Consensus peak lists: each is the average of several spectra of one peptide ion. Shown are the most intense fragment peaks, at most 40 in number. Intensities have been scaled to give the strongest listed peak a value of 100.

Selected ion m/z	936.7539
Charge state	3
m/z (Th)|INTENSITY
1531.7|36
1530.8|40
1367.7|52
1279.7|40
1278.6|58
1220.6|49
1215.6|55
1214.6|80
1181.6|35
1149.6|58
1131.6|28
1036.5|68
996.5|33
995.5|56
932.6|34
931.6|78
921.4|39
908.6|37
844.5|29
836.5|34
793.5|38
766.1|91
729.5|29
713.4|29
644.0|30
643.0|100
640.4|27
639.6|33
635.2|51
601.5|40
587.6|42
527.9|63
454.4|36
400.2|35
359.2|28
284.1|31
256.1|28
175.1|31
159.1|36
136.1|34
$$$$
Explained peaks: 175.1 y1 +R, 635.2 y5, 793.5 y7 +AS, 908.6 y8 +D, 995.5 y9 +S, 1181.6 y10 +W, 1278.6 y11 +P, 400.2 b3 +DFH, 713.4 b6 +GQQ, 454.4 b8++ +HG, 527.9 b9++ +F, 601.5 b10++ +F, 1530.8 b13 +TID, 766.1 b13++, 1036.5 b9-H2O, 159.1 immonium W, 996.5 y9 isotope, 1279.7 y11 isotope, 1531.7 b13 isotope
Interpretation: DFHGQQHGFFTIDPWSDASAELM[Oxidation]R
Probability correct: 99%
Modifications: oxidation on M23
Share of listed intensity explained: 48%
Stretches of unproven order: D1-H3, G4-Q6, H7-G8, T11-D13, A18-S19, A20-M23

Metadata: The biological material was derived from Zea mays. Which fragmentation method? HCD. The fragment scans are low resolution (about ±0.5 m/z).